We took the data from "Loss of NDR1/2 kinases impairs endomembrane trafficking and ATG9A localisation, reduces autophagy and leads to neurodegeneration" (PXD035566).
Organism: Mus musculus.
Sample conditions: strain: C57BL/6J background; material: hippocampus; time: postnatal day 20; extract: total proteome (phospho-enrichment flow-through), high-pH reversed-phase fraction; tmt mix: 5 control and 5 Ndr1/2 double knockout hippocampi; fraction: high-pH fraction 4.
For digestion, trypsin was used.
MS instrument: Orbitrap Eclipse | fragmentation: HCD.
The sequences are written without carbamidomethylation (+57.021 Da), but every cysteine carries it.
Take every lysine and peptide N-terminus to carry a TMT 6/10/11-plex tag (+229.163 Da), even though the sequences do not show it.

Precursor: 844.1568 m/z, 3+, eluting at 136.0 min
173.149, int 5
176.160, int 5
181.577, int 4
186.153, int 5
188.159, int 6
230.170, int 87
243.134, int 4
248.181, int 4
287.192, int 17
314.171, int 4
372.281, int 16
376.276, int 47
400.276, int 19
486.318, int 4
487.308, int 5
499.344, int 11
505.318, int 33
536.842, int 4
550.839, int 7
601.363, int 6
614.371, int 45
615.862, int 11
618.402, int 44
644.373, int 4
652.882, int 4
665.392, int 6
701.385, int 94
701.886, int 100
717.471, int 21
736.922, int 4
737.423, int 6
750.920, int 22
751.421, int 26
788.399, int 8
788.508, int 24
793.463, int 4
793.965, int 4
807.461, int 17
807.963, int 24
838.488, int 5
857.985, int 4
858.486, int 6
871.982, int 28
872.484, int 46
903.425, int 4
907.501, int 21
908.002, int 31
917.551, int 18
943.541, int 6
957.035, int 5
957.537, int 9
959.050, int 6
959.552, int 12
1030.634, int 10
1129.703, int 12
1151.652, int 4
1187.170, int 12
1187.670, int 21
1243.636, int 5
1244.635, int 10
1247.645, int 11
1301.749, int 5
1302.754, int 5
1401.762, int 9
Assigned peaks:
- 376.276: y1 +K
- 505.318: y2 +E
- 618.402: y3 +L
- 717.471: y4 +V
- 788.508: y5 +A
- 917.551: y6 +E
- 1030.634: y7 +L
- 1129.703: y8 +V
- 1301.749: y10 +GD
- 959.050: y13 2+ +KEE
- 287.192: b1 +G
- 400.276: b2 +I
- 499.344: b3 +V
- 614.371: b4 +D
- 486.318: b5 2+ +K
- 550.839: b6 2+ +E
- 1401.762: b9 +EGD
- 701.385: b9 2+
- 750.920: b10 2+ +V
- 807.461: b11 2+ +L
- 871.982: b12 2+ +E
- 907.501: b13 2+ +A
- 957.035: b14 2+ +V
- 487.308: y2-H2O
- 372.281: a2
- 838.488: precursor-NH3 3+
- 243.134: int. LE
- 314.171: int. LEA
- 230.170: whole tag
- 701.886: b9 2+ isotope
- 751.421: b10 2+ isotope
- 807.963: b11 2+ isotope
- 872.484: b12 2+ isotope
- 908.002: b13 2+ isotope
- 957.537: b14 2+ isotope
- 959.552: y13 2+ isotope
- 1302.754: y10 isotope
Candidate: GIVDKEEGDVLEAVLEK (99%)
Elemental formula: C104[13C]12H195N22[15N]3O36 | Share of listed intensity explained: 84% | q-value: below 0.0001 | From protein: Reticulon-3 (Rtn3, Q9ES97) | Order not fixed by the main ion series: G8-D9